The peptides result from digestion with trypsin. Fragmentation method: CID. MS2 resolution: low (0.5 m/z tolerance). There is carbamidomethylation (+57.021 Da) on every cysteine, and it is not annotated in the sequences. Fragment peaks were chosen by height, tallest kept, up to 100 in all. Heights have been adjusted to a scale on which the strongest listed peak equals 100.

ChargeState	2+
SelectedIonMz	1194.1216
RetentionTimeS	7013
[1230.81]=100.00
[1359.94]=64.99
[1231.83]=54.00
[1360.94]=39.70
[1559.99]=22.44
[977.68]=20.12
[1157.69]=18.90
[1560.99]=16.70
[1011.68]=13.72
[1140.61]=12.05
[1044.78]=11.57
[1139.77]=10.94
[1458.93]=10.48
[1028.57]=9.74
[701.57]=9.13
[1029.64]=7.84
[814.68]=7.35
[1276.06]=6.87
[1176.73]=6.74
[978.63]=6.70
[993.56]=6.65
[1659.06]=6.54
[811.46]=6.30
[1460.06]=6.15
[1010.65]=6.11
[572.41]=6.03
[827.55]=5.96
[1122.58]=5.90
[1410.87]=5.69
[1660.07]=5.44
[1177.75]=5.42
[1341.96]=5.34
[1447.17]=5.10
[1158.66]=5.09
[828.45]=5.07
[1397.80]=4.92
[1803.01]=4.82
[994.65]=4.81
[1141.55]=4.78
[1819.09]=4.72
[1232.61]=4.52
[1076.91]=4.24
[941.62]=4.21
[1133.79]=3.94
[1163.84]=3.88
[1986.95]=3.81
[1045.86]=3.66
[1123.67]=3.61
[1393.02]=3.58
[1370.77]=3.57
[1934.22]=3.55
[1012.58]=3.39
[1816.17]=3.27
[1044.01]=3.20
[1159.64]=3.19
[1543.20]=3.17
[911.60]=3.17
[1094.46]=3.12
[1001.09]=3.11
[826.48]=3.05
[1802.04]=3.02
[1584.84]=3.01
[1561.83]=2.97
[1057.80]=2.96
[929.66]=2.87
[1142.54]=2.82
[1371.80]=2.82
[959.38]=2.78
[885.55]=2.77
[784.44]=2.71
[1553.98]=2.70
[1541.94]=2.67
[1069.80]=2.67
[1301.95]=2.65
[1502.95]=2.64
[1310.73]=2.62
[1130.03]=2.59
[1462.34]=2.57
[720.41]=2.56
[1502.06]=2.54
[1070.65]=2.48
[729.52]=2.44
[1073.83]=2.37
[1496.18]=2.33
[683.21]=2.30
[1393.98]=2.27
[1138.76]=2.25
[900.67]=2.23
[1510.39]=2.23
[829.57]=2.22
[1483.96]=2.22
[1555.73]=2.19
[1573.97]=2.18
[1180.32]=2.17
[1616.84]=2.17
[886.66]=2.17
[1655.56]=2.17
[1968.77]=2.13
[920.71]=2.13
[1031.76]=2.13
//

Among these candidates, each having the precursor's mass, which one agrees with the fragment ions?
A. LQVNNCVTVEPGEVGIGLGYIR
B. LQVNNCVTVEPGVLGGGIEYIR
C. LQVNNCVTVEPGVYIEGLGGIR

Option C, LQVNNCVTVEPGVYIEGLGGIR. b and y ions with a match: 15 for A, 17 for B and 21 for C.

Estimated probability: 0.99
What each peak is:
y6	572.41
y7	701.57
b6	729.52
b7-NH3	811.46
y8	814.68
b8-H2O	911.60
b8	929.66
y9	977.68
y9 M+1	978.63
b9-H2O	1010.65
b9-NH3	1011.68
b9-NH3 M+1	1012.58
b9	1028.57
b9 M+1	1029.64
y11	1133.79
b10-H2O	1139.77
b10-NH3	1140.61
b10-NH3 M+1	1141.55
b10	1157.69
b10 M+1	1158.66
y12	1230.81
y12 M+1	1231.83
y13	1359.94
y13 M+1	1360.94
b13	1410.87
y14	1458.93
y14 M+1	1460.06
y15-H2O	1541.94
y15	1559.99
y15 M+1	1560.99
b14	1573.97
y16	1659.06
y16 M+1	1660.07
y17-NH3	1802.04
b16	1816.17
y17	1819.09